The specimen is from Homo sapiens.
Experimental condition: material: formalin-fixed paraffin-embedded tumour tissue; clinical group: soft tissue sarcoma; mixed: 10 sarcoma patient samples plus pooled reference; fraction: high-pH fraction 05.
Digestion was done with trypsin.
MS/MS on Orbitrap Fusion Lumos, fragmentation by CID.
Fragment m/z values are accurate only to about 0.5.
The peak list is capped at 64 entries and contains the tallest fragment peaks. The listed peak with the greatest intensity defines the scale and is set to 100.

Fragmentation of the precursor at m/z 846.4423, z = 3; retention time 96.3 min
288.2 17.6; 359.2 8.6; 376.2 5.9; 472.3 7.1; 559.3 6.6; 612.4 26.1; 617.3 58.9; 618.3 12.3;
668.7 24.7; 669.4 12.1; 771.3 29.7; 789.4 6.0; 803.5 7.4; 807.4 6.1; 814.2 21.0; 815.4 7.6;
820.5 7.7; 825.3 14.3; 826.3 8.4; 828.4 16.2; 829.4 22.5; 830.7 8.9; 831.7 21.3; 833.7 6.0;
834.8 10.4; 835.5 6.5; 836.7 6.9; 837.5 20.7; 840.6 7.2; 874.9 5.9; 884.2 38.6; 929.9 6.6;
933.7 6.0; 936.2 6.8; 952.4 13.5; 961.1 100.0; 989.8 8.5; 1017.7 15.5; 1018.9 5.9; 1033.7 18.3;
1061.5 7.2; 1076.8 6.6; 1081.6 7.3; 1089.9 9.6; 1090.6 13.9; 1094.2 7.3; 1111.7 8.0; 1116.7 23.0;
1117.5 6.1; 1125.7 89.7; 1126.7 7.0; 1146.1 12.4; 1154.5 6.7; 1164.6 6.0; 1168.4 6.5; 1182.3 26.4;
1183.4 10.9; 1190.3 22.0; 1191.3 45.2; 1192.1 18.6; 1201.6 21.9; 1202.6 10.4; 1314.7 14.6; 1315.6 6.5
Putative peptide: (+229.16)-EISPDTTLLDLQNNDISELR and a sodium ion in place of a proton (+21.982 Da), position not fixed by the fragments - 0.40
Peak assignments:
ion	m/z
b15 2+	961.1
b18 2+	1125.7
y5	617.3
y15 2+	884.2
b5	771.3
b19 2+	1182.3
b10 2+	668.7
b18-H2O 2+	1116.7
y7-NH3	829.4
y10	1201.6
b13-H2O 2+	837.5
y18 2+	1033.7
y2	288.2
y7-H2O	828.4
b16 2+	1017.7
y5 isotope	618.3
y10 isotope	1202.6
y19 2+	1089.9
b1	359.2
y17 2+	989.8
prec-H2O 3+	840.6
b2	472.3
b3	559.3
y14 2+	833.7
b12 2+	789.4
y15-H2O 2+	874.9